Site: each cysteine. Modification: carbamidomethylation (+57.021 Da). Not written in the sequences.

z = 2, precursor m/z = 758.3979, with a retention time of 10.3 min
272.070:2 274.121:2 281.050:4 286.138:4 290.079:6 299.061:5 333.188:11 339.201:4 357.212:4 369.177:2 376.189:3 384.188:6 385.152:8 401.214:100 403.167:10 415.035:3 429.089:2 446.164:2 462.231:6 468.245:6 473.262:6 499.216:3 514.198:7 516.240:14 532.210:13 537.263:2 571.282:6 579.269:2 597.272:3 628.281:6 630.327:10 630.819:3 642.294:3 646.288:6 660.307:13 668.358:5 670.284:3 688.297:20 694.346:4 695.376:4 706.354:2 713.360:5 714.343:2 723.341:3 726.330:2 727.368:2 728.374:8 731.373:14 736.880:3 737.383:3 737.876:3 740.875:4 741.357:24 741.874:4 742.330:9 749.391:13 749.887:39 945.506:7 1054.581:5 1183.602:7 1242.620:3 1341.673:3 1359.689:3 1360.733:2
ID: KQAQDVVREEASR (prob. 95%)
PTMs: none | Intensity explained: 24% | From protein: Small ribosomal subunit protein uS2 (rpsB, Q1D1H9) | Species: Myxococcus xanthus
Assigned peaks:
333.19	y3
462.23	y4
473.26	y8^2+
571.28	b5
630.33	y11^2+
694.35	y12^2+
749.39	p-H2O^2+
749.89	p-NH3^2+
945.51	y8
1054.58	b9
1183.60	b10
1242.62	y11-NH3
1341.67	b12

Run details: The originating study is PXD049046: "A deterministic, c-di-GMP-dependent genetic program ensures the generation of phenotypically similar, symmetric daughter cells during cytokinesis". Source species: Myxococcus xanthus. Conditions of this sample: material: cells; treatment: biotin 100 µM and cephalexin 35 µg/ml; time: 4 h; medium: 1% CTT liquid medium; extract: streptavidin enrichment of biotinylated proteins, on-bead tryptic digest. Protein digestion was performed with trypsin. Instrument: Orbitrap Exploris 480, HCD.